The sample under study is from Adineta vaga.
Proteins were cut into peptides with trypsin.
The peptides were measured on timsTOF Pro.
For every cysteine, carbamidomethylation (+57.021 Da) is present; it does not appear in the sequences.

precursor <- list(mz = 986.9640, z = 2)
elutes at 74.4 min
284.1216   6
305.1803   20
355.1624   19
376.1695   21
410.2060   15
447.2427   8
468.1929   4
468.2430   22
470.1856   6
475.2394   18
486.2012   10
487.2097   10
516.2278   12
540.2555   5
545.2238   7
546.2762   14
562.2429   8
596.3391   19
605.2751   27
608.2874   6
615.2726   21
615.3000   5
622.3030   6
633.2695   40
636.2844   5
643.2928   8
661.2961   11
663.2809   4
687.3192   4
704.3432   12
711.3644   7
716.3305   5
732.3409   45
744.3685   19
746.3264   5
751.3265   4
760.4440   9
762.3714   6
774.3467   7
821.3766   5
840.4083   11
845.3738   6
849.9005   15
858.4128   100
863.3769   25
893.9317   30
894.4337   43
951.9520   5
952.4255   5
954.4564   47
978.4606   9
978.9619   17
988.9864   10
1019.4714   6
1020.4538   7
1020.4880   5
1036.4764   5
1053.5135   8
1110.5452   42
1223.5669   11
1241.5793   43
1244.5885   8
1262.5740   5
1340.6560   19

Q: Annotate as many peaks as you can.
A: 305.1803: y3 +TGK; 468.2430: y4 +Y; 596.3391: y5 +K; 711.3644: y6 +D; 840.4083: y7 +E; 954.4564: y8 +N; 1053.5135: y9 +V; 1110.5452: y10 +G; 1241.5793: y11 +M; 1340.6560: y12 +V; 744.3685: y13++ +F; 858.4128: y15++ +PM; 893.9317: y16++ +A; 355.1624: b4; 486.2012: b5 +M; 633.2695: b6 +F; 732.3409: b7 +V; 863.3769: b8 +M; 1019.4714: b10 +GV; 1262.5740: b12 +NE; 1223.5669: y11-H2O; 849.9005: y15-NH3++; 468.1929: b5-H2O; 845.3738: b8-H2O; 605.2751: a6; 704.3432: a7; 978.4606: precursor-NH3++; 284.1216: internal-DAP; 376.1695: internal-PMF; 475.2394: internal-PMFV; 894.4337: y16++ isotope; 978.9619: precursor-NH3++ isotope

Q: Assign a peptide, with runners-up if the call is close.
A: ADAPMFVMGVNEDKYTGK
Confidence: 0.99
Runners-up: -

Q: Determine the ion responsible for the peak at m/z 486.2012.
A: m/z: 486.2012 | Ion: b5 | Description: the first 5 residues (ADAPM), charge 1+

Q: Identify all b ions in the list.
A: b4, b5, b6, b7, b8, b10 and b12.

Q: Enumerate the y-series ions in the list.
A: y3, y4, y5, y6, y7, y8, y9, y10, y11, y12, y13, y15 and y16.